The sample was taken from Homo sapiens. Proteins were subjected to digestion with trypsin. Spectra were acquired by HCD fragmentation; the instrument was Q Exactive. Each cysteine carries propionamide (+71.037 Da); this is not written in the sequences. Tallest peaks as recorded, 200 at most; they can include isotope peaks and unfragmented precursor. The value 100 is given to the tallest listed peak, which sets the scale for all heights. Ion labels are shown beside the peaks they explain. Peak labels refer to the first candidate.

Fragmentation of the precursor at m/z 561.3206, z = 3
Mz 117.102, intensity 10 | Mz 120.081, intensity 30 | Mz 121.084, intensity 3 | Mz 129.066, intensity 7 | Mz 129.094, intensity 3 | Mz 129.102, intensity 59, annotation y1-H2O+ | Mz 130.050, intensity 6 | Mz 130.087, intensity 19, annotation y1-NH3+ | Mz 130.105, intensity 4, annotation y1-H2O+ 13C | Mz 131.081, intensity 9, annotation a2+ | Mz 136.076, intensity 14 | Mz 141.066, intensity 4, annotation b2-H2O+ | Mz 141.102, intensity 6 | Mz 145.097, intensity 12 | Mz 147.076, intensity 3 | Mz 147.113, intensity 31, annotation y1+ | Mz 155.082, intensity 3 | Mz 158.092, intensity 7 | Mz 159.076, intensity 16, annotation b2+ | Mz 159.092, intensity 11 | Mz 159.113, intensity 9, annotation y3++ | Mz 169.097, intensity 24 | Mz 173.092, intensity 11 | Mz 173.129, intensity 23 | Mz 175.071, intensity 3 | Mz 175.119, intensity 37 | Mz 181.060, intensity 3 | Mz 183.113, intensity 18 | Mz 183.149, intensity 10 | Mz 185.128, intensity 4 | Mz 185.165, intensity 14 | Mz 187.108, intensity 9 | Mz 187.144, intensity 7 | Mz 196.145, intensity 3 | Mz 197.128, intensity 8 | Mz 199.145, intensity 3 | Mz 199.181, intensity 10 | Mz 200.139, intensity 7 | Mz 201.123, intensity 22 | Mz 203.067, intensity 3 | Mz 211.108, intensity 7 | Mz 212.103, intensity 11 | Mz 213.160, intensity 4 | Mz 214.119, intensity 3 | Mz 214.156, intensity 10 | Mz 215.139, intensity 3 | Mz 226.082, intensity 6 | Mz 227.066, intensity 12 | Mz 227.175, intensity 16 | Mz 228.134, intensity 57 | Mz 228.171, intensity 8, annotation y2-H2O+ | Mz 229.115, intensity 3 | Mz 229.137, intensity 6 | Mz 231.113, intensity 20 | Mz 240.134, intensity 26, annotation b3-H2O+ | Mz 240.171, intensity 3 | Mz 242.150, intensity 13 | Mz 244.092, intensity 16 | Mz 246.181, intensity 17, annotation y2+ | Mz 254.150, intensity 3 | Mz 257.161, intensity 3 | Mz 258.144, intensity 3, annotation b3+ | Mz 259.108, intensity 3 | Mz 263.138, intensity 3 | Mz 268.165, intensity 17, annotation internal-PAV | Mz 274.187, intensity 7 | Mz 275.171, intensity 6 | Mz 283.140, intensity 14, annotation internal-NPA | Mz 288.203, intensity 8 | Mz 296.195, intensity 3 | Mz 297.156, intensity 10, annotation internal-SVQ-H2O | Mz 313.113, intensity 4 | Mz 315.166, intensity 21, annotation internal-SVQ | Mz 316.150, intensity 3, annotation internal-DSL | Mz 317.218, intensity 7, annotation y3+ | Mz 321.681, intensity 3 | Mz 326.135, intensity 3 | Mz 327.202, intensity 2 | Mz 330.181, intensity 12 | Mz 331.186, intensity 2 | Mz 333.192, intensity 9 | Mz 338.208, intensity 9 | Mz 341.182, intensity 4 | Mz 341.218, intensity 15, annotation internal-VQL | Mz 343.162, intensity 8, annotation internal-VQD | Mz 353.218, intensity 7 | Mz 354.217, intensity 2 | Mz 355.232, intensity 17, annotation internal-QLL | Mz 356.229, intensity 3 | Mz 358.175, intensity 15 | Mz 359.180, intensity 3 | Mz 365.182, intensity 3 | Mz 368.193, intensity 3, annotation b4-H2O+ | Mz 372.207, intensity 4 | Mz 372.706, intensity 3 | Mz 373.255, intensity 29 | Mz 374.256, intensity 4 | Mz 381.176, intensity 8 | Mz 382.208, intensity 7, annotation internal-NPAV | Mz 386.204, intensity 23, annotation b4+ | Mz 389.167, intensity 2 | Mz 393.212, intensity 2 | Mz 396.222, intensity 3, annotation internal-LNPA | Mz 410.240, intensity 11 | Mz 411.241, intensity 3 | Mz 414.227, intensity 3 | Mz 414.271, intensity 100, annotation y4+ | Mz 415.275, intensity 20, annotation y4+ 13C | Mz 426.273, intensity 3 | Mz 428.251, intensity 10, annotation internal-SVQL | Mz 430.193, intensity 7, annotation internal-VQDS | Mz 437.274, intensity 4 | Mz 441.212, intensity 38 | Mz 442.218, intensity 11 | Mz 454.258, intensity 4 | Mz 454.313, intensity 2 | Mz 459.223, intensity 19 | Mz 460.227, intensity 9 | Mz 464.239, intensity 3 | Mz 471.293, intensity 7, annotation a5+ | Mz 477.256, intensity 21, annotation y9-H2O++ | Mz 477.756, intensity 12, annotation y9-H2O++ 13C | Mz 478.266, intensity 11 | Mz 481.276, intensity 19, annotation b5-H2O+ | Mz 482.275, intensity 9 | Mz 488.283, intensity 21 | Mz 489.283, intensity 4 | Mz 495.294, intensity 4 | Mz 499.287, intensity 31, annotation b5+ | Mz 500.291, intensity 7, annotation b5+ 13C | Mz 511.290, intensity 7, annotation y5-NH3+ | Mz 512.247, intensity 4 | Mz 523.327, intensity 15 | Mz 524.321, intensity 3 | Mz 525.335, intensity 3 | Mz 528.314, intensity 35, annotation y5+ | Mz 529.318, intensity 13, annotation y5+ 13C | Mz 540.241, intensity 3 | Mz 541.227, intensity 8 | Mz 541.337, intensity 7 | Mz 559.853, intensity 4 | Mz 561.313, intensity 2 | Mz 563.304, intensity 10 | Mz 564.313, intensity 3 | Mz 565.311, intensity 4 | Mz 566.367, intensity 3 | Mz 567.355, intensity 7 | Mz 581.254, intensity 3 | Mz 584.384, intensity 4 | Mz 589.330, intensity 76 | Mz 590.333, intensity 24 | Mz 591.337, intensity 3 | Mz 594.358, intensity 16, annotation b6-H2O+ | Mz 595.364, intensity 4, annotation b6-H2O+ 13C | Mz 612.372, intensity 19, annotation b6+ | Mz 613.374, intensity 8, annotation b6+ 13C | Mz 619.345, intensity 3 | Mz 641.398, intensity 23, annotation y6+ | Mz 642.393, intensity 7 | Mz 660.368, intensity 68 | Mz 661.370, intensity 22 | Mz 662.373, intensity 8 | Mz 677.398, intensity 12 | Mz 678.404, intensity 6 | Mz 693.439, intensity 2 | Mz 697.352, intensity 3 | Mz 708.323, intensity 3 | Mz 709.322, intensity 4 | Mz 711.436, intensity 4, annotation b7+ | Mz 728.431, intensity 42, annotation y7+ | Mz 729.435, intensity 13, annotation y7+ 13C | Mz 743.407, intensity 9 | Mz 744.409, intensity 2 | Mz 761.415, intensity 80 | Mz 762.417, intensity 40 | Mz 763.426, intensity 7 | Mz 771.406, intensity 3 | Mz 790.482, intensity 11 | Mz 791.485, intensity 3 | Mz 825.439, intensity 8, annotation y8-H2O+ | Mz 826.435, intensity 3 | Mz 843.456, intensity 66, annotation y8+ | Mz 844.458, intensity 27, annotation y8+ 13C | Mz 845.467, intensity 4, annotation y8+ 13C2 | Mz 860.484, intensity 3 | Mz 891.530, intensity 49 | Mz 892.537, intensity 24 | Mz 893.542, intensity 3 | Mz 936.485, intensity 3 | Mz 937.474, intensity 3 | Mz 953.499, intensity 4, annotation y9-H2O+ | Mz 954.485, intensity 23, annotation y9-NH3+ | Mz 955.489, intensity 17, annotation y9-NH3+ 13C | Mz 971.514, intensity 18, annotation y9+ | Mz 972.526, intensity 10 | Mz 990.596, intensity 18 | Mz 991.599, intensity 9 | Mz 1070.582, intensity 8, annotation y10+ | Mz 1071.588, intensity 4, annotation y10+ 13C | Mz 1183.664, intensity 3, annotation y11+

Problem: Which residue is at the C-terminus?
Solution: Lysine, symbol K.

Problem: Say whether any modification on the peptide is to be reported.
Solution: No reportable modification.

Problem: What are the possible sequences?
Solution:
1. ASVQLLVQDSLNPAVK	0.99

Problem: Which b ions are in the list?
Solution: b2, b3, b4, b5, b6 and b7.

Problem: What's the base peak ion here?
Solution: It is y4+ at m/z 414.271: the last 4 residues (PAVK), charge 1+.